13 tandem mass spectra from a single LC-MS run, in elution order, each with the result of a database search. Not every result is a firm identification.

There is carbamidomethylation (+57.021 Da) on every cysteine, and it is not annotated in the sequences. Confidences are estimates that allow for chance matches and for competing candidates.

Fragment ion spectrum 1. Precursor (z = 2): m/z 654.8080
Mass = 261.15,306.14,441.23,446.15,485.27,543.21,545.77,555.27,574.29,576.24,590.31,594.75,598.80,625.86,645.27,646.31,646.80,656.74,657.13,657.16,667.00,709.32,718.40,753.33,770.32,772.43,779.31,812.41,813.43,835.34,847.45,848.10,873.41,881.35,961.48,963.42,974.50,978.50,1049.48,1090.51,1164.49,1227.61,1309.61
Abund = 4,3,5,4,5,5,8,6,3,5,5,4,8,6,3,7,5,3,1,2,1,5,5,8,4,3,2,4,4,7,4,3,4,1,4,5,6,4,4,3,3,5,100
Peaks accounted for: y_2 261.15; y_5 590.31; y_6 718.40; y_7 847.45; y_4-H2O 485.27; y_9-NH3 1090.51
Top hit: SNEMEKSELNK
ID confidence: very likely, 90%
PTMs: none
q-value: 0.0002
Precursor neutral mass: 1307.601 Da

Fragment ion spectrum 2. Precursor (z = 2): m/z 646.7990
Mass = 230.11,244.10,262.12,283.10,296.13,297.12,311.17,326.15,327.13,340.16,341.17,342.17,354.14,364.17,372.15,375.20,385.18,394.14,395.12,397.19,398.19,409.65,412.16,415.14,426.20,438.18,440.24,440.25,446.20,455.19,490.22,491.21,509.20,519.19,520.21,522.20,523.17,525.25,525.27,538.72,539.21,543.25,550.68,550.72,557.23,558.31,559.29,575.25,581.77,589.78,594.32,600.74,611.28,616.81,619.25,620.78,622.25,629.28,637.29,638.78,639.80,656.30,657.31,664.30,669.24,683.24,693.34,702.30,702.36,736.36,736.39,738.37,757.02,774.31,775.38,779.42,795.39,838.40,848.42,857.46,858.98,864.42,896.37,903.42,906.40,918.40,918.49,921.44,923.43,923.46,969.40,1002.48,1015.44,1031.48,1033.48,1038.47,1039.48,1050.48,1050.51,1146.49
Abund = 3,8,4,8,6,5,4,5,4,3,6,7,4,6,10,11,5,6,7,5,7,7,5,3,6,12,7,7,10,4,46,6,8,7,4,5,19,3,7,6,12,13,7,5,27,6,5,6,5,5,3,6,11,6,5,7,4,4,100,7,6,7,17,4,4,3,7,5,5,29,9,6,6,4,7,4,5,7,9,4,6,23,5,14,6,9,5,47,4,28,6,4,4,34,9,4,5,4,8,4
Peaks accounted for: y_3 375.20; y_4 490.22; y_6 775.38; b_8 918.40; b_6-NH3 657.31
Top hit: EMGLSREDAER
ID confidence: likely, 80%
Precursor neutral mass: 1291.583 Da

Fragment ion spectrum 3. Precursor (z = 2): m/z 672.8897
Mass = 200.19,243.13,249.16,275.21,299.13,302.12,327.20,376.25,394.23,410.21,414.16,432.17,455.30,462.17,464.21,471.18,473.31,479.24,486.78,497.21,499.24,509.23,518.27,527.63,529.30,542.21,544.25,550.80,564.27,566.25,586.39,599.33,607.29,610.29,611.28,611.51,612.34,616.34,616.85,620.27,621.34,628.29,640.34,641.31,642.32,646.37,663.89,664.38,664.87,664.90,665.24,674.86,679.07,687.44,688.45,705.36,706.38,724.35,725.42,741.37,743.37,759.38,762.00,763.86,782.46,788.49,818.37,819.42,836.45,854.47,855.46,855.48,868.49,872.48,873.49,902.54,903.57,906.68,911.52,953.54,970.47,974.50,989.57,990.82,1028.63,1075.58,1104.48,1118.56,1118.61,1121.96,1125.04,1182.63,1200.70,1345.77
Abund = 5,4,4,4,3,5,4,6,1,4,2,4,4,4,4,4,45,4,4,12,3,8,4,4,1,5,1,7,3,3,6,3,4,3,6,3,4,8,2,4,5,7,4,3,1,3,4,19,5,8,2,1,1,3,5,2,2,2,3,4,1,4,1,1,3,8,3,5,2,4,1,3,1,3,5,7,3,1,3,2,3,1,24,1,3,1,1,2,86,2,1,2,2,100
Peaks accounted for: y_2 275.21; y_3 376.25; y_4 473.31; y_5 586.39; y_6 687.44; y_7 788.49; y_8 902.54; y_9 989.57; y_10 1118.61; y_11^2 616.34; b_7 759.38; b_8 872.48; y_4-H2O 455.30; y_9-NH3^2 486.78; y_10-H2O^2 550.80; b_6-H2O 640.34; b_6-NH3 641.31; b_7-H2O 741.37; b_8-H2O 854.47; b_8-NH3 855.46; p-H2O^2 663.89; p-NH3^2 664.38; int. IE 243.13; int. ESNT 432.17
Top hit: LIESNTTIPTKK
ID confidence: near certain, 99%
PTMs: none
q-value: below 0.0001
Precursor neutral mass: 1343.765 Da

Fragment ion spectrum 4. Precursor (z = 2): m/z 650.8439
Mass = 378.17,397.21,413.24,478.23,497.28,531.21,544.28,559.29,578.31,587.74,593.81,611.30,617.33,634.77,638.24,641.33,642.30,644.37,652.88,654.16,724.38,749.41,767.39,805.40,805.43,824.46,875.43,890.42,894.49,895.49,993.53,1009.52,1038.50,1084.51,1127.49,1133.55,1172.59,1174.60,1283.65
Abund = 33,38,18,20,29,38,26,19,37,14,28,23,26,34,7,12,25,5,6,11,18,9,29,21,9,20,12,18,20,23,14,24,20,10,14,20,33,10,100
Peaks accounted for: y_3 397.21; y_5 611.30; y_6 724.38; y_8 894.49; y_9 1009.52; y_10 1172.59; b_4 478.23; b_7 805.40; b_5-H2O 559.29; int. DVY 378.17; y_8 iso1 895.49
Top hit: KYDAVIDVYSK
ID confidence: near certain, 99%
PTMs: none
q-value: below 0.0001
Precursor neutral mass: 1299.673 Da

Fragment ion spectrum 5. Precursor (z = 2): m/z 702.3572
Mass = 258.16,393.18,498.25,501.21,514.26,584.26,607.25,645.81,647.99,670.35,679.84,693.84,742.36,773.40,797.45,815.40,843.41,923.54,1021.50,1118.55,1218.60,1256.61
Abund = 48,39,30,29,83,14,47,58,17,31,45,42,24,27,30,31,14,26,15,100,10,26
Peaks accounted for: y_4 514.26; y_6 742.36; y_7 843.41; y_10 1118.55; a_2 258.16; p-NH3^2 693.84
Top hit: WVGAFTDIHTEK
ID confidence: very likely, 90%
PTMs: none
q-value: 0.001
Precursor neutral mass: 1402.700 Da

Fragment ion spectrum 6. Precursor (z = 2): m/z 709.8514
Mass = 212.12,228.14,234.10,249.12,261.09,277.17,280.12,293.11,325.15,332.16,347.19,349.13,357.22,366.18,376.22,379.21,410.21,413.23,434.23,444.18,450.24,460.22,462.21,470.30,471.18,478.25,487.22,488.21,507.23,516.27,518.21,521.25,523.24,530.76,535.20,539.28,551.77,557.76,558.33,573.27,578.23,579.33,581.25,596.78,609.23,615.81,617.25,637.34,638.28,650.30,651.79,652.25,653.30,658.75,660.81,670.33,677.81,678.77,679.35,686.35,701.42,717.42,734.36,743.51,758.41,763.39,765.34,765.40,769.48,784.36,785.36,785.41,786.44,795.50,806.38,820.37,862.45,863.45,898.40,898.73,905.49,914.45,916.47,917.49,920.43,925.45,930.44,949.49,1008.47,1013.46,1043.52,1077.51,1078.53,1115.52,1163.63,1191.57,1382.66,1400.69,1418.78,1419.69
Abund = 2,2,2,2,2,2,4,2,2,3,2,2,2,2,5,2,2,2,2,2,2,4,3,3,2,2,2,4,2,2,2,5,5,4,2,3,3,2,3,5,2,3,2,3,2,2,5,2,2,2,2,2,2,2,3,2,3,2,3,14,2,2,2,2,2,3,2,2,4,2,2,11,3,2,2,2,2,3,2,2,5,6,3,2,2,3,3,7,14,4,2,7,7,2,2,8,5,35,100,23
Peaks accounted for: y_3 376.22; y_4 539.28; y_5 686.35; y_6 785.41; y_7 914.45; y_8 1077.51; y_9 1191.57; b_2 228.14; y_8-NH3^2 530.76; b_3-NH3 325.15; b_4-H2O 487.22; b_4-NH3 488.21; b_5-NH3 617.25
Top hit: QVNYEVFYTQK
ID confidence: near certain, 99%
PTMs: none
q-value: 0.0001
Precursor neutral mass: 1417.688 Da

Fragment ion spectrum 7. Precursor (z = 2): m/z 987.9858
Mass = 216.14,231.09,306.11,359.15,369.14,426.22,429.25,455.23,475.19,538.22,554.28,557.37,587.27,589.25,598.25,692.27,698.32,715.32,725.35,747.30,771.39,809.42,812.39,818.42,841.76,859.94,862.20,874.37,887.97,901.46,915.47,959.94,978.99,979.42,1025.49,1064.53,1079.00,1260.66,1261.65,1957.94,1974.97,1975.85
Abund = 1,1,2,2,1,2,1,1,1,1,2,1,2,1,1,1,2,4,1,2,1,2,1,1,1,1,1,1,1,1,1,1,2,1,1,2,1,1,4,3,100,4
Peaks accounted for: y_3 426.22; y_4 554.28; y_7 901.46; y_8 1064.53; y_10 1260.66; b_4 359.15; b_6 587.27; b_7 715.32; b_8 812.39; p-H2O^2 978.99; p 1974.97
Top hit: AGETIDQPVYSFIQHNR
ID confidence: very likely, 90%
PTMs: none
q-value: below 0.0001
Precursor neutral mass: 1973.957 Da

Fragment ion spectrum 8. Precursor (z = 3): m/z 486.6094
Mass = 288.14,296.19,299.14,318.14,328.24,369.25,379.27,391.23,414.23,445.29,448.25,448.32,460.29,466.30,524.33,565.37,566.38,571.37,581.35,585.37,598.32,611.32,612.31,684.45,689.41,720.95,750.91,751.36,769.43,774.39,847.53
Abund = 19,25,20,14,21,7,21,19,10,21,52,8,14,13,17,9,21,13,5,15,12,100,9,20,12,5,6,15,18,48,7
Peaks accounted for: y_3 391.23; y_4 448.25; y_5 611.32; y_6 774.39; b_5 571.37; b_6 684.45
Top hit: FKPVVLYYGPFK
ID confidence: very likely, 90%
PTMs: none
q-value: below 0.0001
Precursor neutral mass: 1456.806 Da

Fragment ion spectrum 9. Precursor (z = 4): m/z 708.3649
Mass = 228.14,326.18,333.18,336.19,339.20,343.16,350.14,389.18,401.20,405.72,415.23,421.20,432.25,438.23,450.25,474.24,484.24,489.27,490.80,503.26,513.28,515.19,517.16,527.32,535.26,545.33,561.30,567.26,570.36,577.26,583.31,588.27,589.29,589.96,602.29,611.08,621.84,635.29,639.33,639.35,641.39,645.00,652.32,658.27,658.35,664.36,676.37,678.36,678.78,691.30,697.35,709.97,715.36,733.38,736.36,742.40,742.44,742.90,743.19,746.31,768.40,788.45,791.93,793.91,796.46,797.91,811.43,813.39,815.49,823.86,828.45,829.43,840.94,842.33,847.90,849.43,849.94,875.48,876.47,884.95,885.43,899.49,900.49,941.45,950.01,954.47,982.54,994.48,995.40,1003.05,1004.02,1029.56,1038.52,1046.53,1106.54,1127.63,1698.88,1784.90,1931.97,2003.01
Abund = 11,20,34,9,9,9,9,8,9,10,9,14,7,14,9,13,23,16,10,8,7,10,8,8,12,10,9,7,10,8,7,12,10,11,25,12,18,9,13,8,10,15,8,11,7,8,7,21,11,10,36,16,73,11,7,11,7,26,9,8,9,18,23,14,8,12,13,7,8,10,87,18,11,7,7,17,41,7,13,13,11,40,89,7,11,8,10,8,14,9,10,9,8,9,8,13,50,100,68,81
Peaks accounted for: y_3 333.18; y_4 432.25; y_5 545.33; y_7 788.45; y_10 1127.63; y_12^2 678.36; y_13^2 742.40; y_14^2 791.93; y_15^2 849.43; y_16 1784.90; y_17 1931.97; y_18 2003.01; b_6 715.36; b_7 828.45; b_8 899.49; b_8^2 450.25; b_9 1046.53; y_5-H2O 527.32; y_13-H2O^2 733.38; y_15-NH3^2 840.94; b_3-NH3 339.20; b_6-H2O 697.35; b_7-NH3 811.43; b_7-H2O^2 405.72; int. NI 228.14; int. DVQ 343.16; int. FSD 350.14; int. PELDK 583.31
Top hit: KNIEETIAFSDVQNNPELDKIVGEK
ID confidence: near certain, 99%
PTMs: none
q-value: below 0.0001
Precursor neutral mass: 2829.430 Da

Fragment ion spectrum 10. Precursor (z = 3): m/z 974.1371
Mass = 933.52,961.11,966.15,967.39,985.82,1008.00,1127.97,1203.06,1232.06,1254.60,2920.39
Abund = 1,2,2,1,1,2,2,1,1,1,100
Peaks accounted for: y_8 933.52; p 2920.39
Top hit: EAEGTSHQEAELKGVEEYAIECSILK
ID confidence: toss-up, 60%
Precursor neutral mass: 2919.389 Da

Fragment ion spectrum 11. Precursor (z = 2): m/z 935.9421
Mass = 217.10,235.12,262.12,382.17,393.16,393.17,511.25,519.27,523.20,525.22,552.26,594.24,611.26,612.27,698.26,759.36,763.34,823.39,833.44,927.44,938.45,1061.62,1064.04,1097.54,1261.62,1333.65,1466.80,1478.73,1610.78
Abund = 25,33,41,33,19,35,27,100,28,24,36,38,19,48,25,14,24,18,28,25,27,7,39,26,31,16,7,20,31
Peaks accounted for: y_5 519.27; y_8 833.44; y_10 1097.54; y_13 1478.73; b_2 262.12; b_3 393.16; b_5 611.26; b_4-NH3 523.20; b_5-NH3 594.24; int. FAY 382.17
Top hit: NFMFAYTYSQVTGDVK
ID confidence: very likely, 90%
PTMs: none
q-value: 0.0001
Precursor neutral mass: 1869.870 Da

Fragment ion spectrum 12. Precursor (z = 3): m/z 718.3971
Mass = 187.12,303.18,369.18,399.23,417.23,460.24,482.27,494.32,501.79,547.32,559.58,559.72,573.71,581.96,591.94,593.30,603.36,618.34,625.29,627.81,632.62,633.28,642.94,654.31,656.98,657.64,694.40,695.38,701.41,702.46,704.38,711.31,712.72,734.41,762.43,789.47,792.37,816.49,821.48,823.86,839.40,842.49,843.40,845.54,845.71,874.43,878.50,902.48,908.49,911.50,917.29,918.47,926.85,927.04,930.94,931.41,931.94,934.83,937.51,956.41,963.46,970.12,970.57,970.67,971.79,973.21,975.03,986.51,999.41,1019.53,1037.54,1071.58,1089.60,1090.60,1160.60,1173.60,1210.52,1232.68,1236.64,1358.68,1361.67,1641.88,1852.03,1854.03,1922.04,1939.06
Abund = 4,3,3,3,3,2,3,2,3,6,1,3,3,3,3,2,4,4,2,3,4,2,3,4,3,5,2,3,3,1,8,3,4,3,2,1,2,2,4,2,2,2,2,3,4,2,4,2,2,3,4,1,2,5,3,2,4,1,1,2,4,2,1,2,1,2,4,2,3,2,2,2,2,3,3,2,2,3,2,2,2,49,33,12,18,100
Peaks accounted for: y_7 816.49; y_8^2 501.79; y_9 1089.60; y_15 1641.88; y_17 1852.03; y_18 1939.06; b_4 399.23; y_9-H2O 1071.58; y_18-NH3 1922.04; p-NH3^3 712.72; int. PLAEA 482.27
Top hit: TLSPIPLAEAASWDLEAIKK
ID confidence: very likely, 85%
PTMs: none
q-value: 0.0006
Precursor neutral mass: 2152.169 Da

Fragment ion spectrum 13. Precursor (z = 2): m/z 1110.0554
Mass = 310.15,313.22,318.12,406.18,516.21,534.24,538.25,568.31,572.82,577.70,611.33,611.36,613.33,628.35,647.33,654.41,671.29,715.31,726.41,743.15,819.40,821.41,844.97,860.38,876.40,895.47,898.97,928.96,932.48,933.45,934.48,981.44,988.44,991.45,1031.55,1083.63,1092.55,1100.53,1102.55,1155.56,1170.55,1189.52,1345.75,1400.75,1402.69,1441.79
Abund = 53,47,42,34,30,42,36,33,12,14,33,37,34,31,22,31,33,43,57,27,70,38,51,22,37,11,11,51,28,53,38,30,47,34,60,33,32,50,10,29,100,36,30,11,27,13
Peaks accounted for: y_4 406.18; y_5 534.24; y_8 819.40; y_9 932.48; y_10 1031.55; b_9 988.44; b_11-H2O 1170.55
Top hit: GCTVDDIINTVVITAIQAQGM
ID confidence: very likely, 90%
PTMs: only the fixed ones
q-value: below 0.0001
Precursor neutral mass: 2218.096 Da

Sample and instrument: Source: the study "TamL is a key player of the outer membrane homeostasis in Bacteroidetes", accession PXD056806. Sample source (organism): Flavobacterium johnsoniae. Experimental condition: medium: CYE medium. Cleaved with trypsin. Measured on timsTOF Pro.